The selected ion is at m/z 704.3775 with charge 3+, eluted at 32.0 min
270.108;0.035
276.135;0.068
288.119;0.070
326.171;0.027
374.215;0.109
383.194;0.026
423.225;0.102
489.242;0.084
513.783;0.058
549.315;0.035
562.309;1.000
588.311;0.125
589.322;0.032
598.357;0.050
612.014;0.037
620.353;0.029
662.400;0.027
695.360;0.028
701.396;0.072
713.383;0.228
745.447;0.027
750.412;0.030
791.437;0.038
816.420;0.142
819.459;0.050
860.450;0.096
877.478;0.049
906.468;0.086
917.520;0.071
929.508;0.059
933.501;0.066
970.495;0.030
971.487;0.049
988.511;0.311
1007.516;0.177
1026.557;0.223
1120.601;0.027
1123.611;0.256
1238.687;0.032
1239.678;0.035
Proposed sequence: KVQELDFQPPLDIVDGAAR
Probability correct: 99%
Modified residues: none
Elemental formula: C94H151N25O30
Mass error: +2.3 ppm
Explained intensity: 75%
Bonds covered: 11 of 18
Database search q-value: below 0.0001
Protein: Oxidoreductase, short chain dehydrogenase/reductase family (MXAN_1171, Q1DD42)
Position in protein: 480-498
Taxon: Myxococcus xanthus
Observed mass: 2110.111 Da
Annotation: y11++ (562.309); b8+ (988.511); y11+ (1123.611); b6+ (713.383); y10+ (1026.557); y8+ (816.420); y6+ (588.311); y4+ (374.215); int. PPLD (423.225); b7+ (860.450); y5+ (489.242); y7+ (701.396); int. FQ (276.135); y9+ (929.508); y10++ (513.783); b5+ (598.357); b8-NH3+ (971.487); b8-H2O+ (970.495); int. PLD (326.171)
Probable co-eluting peptide: ADTLTDEINFLR, 2+, precursor 704.36. Ions: b3+ (288.119); y4+ (549.315); y5+ (662.400); y6+ (791.437); y7+ (906.468); y8+ (1007.516); y9+ (1120.601)

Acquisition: The sample is from Myxococcus xanthus DK 1622. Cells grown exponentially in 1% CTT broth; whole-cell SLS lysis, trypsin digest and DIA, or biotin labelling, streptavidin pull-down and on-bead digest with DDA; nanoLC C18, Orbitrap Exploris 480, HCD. Conditions of this sample: strain: DK1622 background; material: cells. Proteins were proteolysed with trypsin. Fragmentation by HCD; spectra measured on Orbitrap Exploris 480.